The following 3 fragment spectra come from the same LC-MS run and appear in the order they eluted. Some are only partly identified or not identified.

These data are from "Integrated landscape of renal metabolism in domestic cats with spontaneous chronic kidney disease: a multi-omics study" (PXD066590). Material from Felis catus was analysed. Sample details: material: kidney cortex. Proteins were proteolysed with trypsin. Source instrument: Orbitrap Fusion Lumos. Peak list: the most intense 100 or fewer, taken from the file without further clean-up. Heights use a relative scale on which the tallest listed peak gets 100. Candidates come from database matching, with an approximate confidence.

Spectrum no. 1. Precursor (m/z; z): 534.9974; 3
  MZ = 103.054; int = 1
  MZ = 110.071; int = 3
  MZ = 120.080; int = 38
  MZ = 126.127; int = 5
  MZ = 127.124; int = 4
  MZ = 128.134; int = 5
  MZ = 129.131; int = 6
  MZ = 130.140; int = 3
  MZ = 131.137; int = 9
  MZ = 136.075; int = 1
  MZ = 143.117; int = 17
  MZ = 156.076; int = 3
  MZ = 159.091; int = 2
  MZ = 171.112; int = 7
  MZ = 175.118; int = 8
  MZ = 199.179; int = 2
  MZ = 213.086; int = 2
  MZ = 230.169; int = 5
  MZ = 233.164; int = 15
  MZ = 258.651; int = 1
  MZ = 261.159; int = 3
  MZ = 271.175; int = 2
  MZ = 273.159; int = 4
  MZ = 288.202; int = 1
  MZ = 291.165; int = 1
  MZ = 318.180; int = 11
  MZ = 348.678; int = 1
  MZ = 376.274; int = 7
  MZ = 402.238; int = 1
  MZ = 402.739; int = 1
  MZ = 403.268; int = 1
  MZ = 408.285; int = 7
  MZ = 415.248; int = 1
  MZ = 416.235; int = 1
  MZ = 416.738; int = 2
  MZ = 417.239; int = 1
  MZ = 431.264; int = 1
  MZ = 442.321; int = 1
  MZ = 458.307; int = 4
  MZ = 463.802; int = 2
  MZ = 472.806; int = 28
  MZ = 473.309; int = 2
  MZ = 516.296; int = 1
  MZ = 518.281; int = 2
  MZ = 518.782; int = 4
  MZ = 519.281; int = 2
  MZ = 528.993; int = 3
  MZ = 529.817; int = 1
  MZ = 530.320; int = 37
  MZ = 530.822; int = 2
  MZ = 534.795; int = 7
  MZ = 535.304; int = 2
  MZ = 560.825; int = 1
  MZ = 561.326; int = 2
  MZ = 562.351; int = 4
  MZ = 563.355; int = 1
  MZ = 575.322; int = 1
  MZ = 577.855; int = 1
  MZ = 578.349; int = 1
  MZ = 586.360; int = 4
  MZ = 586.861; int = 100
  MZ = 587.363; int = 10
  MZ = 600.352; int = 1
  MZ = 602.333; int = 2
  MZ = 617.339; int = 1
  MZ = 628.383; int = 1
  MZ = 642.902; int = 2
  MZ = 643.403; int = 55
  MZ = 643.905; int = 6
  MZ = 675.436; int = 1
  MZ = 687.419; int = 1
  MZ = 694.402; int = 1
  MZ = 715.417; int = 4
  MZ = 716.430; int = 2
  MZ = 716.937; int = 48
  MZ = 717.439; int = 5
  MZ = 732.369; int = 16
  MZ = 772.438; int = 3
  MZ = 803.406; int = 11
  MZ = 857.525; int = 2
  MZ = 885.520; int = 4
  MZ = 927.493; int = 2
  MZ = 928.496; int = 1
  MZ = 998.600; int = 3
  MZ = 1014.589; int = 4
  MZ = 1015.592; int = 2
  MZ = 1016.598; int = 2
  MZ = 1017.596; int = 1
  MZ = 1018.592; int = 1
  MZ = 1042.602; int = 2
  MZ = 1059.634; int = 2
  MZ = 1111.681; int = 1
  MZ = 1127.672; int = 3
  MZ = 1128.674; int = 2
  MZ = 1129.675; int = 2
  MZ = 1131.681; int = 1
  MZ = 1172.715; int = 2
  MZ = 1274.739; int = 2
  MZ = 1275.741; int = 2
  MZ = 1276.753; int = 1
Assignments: no assignments
Leading candidate: not identified
Neutral mass: 1601.970 Da

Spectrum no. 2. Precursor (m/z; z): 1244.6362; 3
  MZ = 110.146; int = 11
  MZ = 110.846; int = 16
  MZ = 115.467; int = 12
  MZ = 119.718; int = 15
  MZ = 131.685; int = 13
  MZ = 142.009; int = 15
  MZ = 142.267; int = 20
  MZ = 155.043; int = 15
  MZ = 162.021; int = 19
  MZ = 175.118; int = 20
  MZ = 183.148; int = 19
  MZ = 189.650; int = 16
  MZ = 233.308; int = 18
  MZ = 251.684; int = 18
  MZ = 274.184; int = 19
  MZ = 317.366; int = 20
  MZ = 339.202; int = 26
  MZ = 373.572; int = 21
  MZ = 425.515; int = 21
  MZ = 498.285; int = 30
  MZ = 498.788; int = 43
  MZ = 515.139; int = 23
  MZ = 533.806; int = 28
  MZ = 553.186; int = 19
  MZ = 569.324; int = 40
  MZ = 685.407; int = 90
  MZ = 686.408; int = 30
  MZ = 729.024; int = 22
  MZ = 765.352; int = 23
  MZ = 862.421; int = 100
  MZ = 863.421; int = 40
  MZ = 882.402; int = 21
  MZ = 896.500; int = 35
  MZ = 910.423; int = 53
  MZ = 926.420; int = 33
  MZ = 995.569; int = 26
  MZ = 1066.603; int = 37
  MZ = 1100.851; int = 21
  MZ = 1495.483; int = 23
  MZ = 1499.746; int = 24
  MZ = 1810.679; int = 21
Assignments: no assignments
Leading candidate: no reliable match
Neutral mass: 3730.887 Da

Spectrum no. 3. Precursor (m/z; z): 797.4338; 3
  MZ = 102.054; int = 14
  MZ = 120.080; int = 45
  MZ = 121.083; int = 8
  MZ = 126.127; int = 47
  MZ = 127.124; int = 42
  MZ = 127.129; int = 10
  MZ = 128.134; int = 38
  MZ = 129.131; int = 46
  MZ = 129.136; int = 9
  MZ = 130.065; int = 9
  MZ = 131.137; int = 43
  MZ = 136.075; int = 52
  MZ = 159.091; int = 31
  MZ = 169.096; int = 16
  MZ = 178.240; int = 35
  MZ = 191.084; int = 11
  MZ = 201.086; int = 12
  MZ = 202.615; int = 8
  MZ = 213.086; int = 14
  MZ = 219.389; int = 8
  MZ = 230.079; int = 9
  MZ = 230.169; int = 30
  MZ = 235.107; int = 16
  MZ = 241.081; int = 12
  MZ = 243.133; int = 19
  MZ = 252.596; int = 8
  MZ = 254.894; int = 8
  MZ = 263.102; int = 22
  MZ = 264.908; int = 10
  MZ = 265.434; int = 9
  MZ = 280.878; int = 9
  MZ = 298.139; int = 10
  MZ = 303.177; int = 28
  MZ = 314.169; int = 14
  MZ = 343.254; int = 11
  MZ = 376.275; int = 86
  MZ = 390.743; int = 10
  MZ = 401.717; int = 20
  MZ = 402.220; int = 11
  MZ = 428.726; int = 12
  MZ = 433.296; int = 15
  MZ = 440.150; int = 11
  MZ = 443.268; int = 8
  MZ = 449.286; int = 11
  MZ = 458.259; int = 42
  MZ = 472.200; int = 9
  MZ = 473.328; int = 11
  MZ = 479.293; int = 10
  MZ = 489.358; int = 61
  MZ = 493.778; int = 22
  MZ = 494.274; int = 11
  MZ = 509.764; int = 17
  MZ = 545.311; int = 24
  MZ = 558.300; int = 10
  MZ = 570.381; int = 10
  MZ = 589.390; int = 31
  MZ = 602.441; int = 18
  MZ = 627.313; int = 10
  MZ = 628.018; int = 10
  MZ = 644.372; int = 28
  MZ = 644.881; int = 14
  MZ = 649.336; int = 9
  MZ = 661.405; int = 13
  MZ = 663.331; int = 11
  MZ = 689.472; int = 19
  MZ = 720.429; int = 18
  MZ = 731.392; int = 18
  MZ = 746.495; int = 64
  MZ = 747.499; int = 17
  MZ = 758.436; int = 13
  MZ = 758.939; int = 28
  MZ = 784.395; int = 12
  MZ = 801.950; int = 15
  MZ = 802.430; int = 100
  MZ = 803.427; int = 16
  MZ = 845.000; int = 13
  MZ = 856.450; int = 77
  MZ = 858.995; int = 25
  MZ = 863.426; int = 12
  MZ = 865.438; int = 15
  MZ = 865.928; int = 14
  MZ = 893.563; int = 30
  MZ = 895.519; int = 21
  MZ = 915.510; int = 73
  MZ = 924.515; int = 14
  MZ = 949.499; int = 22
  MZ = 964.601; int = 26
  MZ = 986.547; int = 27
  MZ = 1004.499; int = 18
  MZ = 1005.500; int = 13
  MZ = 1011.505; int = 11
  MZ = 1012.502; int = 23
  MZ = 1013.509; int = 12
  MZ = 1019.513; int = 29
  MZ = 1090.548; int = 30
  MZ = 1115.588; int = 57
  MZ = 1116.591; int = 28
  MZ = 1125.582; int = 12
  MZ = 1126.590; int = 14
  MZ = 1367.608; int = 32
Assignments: no assignments
Leading candidate: no peptide assigned
Neutral mass: 2389.280 Da